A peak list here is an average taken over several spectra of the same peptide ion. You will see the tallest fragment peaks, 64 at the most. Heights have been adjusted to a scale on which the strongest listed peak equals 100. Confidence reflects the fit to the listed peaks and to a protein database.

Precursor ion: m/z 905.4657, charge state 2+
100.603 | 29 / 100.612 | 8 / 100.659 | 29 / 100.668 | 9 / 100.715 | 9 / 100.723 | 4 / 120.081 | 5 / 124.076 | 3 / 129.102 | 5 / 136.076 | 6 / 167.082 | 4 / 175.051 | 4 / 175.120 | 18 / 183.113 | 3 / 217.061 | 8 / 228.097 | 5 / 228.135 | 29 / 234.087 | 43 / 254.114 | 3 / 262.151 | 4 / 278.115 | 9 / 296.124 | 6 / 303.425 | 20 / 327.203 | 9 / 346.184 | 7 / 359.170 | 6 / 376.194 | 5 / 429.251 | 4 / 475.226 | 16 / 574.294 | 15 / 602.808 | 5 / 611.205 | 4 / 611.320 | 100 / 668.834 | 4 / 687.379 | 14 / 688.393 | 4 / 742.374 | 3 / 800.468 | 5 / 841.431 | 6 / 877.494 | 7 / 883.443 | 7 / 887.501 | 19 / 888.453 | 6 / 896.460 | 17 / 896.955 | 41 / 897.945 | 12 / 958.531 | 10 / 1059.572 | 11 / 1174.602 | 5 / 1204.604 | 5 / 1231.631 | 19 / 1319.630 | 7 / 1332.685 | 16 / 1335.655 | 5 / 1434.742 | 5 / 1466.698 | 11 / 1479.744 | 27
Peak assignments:
175.120 y1 +R
262.151 y2 +S
376.194 y3 +N
877.494 y7
611.320 y10^2 +NTE
668.834 y11^2 +D
742.374 y12^2 +F
841.431 y14^2 +VV
228.135 b3 +GAV
327.203 b4 +V
1335.655 b12
1434.742 b13 +V
359.170 y3-NH3
1204.604 y10-NH3
602.808 y10-NH3^2
1319.630 y11-NH3
1466.698 y12-NH3
896.460 precursor-H2O^2
896.955 precursor-NH3^2
120.081 F immonium
Best match: GAVVFDNTEFRVVNSR 99%
Formula: C79H124N24O25
Monoisotopic mass: 1808.9169 Da
Matched intensity: 41%
Cleavages seen: 10 of 15
Residues whose order the peaks leave open: G1-A2, N7-E9, F10-V12

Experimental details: Taxonomy: Escherichia coli. Note that fragmentation was by HCD.